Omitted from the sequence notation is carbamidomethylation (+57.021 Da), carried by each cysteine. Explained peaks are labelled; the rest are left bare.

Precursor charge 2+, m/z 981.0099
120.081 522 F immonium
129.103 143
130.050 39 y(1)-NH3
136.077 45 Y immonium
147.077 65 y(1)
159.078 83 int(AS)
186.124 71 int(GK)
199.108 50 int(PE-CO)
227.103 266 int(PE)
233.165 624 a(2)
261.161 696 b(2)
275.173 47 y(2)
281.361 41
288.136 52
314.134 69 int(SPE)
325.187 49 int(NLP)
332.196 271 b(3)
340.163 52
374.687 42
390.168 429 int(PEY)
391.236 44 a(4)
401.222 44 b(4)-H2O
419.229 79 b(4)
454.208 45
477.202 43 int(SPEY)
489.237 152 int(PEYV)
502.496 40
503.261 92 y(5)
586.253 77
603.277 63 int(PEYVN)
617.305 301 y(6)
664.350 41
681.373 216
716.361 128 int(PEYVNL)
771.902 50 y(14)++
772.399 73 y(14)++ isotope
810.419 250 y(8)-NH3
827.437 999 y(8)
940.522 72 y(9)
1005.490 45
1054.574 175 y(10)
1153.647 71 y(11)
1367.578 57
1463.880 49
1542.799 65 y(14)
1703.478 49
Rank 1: FLASPEYVNLPINGNGKQ
Certainty: 99%
Runners-up: none found
Elemental formula: C89H137N23O27
Calculated monoisotopic mass: 1960.0054 Da
Precursor error: -0.1 ppm
Matched intensity: 86%
Backbone bonds with an ion: 11 of 17
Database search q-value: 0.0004
Source protein: Glutathione S-transferase P (GSTP1, P09211)
Location: 193-210
Organism: Homo sapiens
Observed mass: 1960.005 Da
Residues the ladder does not order: F1-L2, P5-Y7, P11-I12, G14-G16

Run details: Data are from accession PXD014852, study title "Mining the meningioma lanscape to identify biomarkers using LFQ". The sample comes from Homo sapiens. The proteins had been digested by trypsin. Spectra were recorded on Q Exactive using HCD fragmentation.